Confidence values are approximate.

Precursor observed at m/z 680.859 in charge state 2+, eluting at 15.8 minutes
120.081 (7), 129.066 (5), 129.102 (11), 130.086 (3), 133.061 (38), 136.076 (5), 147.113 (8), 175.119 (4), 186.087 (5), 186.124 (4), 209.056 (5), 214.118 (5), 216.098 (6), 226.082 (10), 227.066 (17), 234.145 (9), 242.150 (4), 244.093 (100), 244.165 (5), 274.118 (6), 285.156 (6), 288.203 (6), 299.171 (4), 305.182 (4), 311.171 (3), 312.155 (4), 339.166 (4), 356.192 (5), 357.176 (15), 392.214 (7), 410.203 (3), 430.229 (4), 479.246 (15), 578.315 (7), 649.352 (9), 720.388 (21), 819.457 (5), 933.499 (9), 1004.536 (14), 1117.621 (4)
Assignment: DQIANVAAVSSASK
How sure: firm, 99%
Chemical formula: C56H97N17O22
Share of listed intensity explained: 77%
Cleavages seen: 12 of 13
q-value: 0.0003
Precursor neutral mass: 1359.703 Da
Labelled peaks:
- y1-H2O, 129.102
- y1-NH3, 130.086
- y1, 147.113
- int(AN), 186.087
- int(NV-CO), 186.124
- int(NV), 214.118
- a2, 216.098
- b2-H2O, 226.082
- b2-NH3, 227.066
- y2, 234.145
- int(QI), 242.150
- b2, 244.093
- int(ANV), 285.156
- int(IAN), 299.171
- y3, 305.182
- b3-H2O, 339.166
- int(ANVA), 356.192
- b3, 357.176
- y4, 392.214
- b4-H2O, 410.203
- y5, 479.246
- y6, 578.315
- y7, 649.352
- y8, 720.388
- y9, 819.457
- y10, 933.499
- y11, 1004.536
- y12, 1117.621

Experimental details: The protease here was trypsin. The measurements used Q Exactive as the mass spectrometer and HCD for fragmentation.